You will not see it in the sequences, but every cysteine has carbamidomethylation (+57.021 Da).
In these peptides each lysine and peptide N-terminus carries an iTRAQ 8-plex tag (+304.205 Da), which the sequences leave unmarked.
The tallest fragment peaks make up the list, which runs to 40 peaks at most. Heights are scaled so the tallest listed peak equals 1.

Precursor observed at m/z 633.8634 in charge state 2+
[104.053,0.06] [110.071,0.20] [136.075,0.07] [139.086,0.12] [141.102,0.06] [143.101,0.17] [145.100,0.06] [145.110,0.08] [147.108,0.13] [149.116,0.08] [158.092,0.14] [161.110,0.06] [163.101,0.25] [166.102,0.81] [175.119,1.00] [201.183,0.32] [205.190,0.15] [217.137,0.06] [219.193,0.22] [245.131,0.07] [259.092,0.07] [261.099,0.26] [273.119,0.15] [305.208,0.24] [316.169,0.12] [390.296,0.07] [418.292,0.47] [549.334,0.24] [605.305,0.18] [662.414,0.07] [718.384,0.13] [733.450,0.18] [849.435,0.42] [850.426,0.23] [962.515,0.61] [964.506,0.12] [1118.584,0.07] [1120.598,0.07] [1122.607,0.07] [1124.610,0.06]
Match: IMIAMLDR
Estimated confidence: confident, 98%
Alternative assignments: none found
Mods: only the fixed ones; Chemical formula: C48[13C]7H99N14[15N]O14S2; Matched intensity: 42%; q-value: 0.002; Neutral mass: 1265.712 Da; Order taken from the database: M5-D7
Fragment matches: 175.12 y1, 418.29 b1, 849.44 y7, 305.21 cleaved tag, 549.33 b2, 733.45 b4, 605.31 y5, 273.12 y2-NH3, 158.09 y1-NH3, 718.38 y6, 390.30 a1, 662.41 b3, 104.05 imm. M

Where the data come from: The peptides come from proteins digested with trypsin. Instrument used: Q Exactive.